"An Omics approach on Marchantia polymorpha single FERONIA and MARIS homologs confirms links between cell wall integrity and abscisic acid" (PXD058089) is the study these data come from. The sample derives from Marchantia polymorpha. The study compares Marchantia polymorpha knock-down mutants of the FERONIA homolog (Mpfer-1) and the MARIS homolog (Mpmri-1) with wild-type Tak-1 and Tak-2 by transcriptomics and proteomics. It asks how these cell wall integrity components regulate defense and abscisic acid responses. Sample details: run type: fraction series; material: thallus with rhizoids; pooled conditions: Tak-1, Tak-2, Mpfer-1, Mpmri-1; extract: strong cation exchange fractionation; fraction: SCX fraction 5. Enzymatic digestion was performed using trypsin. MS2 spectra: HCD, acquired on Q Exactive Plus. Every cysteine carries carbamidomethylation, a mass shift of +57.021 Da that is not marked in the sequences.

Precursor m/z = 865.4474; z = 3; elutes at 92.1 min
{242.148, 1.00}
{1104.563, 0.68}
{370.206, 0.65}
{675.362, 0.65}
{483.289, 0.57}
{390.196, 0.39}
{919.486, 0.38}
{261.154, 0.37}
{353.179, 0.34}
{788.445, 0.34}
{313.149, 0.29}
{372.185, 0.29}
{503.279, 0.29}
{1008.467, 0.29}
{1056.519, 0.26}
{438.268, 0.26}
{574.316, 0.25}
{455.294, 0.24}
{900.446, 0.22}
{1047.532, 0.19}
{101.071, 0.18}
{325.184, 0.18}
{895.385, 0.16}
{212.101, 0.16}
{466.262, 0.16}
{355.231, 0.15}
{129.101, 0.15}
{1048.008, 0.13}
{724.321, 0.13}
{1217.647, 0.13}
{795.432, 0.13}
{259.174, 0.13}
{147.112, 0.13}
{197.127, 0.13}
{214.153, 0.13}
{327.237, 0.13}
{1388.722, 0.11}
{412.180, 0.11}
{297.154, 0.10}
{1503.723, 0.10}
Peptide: GAIQLPNTPAQDGNLGQMITAIENK [99%]
Mods: none
Formula: C110H184N32O38S
Mass error: +1.3 ppm
Cleavages seen: 15 of 24
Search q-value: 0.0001
Species: Marchantia polymorpha
Annotated peaks:
y1	147.112
y2	261.154
y3	390.196
y4	503.279
y5	574.316
y6	675.362
y7	788.445
y8	919.486
y10	1104.563
y11	1217.647
y13	1388.722
y17(2+)	900.446
y20(2+)	1056.519
b3	242.148
b4	370.206
b5	483.289
b8	795.432
y1-H2O	129.101
y3-H2O	372.185
y20-NH3(2+)	1048.008
b4-NH3	353.179
b5-NH3	466.262
a2	101.071
a3	214.153
a5	455.294
int PN	212.101
int PAQ	297.154
int PNT	313.149
int LPN	325.184
int IQL	355.231
int PAQD	412.180